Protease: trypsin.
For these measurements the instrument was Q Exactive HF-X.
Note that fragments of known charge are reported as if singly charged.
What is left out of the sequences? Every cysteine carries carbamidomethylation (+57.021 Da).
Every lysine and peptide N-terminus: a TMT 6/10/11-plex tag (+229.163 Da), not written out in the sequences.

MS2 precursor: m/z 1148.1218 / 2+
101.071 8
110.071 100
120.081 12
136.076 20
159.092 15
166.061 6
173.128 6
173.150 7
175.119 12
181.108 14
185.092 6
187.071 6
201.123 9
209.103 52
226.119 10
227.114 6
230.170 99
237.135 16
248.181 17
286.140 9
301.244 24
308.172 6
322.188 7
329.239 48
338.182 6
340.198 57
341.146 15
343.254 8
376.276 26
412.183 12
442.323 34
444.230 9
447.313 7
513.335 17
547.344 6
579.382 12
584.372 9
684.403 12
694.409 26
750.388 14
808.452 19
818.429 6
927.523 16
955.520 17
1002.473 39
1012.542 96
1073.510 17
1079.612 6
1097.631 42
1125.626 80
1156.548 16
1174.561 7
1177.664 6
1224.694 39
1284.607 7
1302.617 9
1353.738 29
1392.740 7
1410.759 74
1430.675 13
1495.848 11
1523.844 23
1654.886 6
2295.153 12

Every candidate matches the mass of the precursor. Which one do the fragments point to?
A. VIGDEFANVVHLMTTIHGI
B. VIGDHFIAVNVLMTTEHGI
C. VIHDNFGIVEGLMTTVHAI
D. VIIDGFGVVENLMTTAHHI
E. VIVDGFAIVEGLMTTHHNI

C.

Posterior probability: 99%
Labelled peaks:
340.198: y3
329.239: b1
442.323: b2
579.382: b3
694.409: b4
808.452: b5
955.520: b6
1012.542: b7
1125.626: b8
1224.694: b9
1353.738: b10
1410.759: b11
1523.844: b12
1654.886: b13
322.188: y3-H2O
1392.740: b11-H2O
301.244: a1
927.523: a6
1097.631: a8
1495.848: a12
173.128: internal TV-CO
181.108: internal HA-CO
187.071: internal EG
201.123: internal TV
209.103: internal HA
237.135: internal VH
286.140: internal VEG
308.172: internal VHA
338.182: internal TVH
110.071: imm(H)
120.081: imm(F)
230.170: cleaved tag